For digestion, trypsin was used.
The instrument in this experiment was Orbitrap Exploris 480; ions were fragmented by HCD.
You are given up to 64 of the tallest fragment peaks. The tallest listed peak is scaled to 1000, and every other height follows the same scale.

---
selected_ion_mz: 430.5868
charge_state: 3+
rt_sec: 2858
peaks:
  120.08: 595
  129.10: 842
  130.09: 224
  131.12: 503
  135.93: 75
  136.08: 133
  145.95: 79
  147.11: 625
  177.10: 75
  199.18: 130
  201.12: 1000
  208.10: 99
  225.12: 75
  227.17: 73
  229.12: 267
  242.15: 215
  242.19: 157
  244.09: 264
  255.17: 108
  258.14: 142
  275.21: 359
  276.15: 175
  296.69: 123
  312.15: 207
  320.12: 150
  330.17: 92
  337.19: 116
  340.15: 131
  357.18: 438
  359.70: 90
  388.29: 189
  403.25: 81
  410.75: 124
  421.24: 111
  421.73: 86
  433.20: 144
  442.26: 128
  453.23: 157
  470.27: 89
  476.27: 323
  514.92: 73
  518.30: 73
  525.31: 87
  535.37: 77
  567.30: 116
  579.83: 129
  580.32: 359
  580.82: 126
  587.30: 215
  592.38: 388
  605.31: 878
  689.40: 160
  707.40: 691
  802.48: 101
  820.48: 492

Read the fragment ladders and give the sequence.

Given a precursor m/z of 430.5868 and a charge of 3+, the neutral mass equals 1288.739 Da.

y ions in order from the C-terminus, measured from water plus a proton (19.018):
y1 147.11: +128.09 = K
y2 275.21: +128.10 = K
y3 388.29: +113.08 = L/I
y4 535.37: +147.08 = F
y5 592.38: +57.01 = G
y6 707.40: +115.02 = D
y7 820.48: +113.08 = L/I
From the last y ion up to MH+: 469.27 = an open gap

b ions read from the N-terminal end; the starting point is a proton (1.007):
b2 242.15: +241.14 = a gap (could be L/I + Q, in either order)
b3 357.18: +115.03 = D
b4 470.27: +113.09 = L/I

Partial sequence: {241.14}DLLDGFLKK. L is written for L/I.

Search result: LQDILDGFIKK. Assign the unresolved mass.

241.14 Da is LQ, whose residues add up to 241.143.
Total: 1288.739 Da calculated, 1288.739 Da from the precursor.

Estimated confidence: 99%
Fragment assignments: 147.11 -> y1, 275.21 -> y2, 388.29 -> y3, 535.37 -> y4, 592.38 -> y5, 296.69 -> y5(2+), 707.40 -> y6, 820.48 -> y7, 410.75 -> y7(2+), 242.15 -> b2, 357.18 -> b3, 470.27 -> b4, 129.10 -> y1-H2O, 130.09 -> y1-NH3, 689.40 -> y6-H2O, 802.48 -> y7-H2O, 579.83 -> y10-H2O(2+), 580.32 -> y10-NH3(2+), 225.12 -> b2-NH3, 340.15 -> b3-NH3, 453.23 -> b4-NH3, 442.26 -> a4, 199.18 -> internal-IL-CO, 201.12 -> internal-DI-CO, 227.17 -> internal-IL, 229.12 -> internal-DI, 242.19 -> internal-IK, 244.09 -> internal-QD, 320.12 -> internal-DGF, 433.20 -> internal-LDGF, 120.08 -> imm. F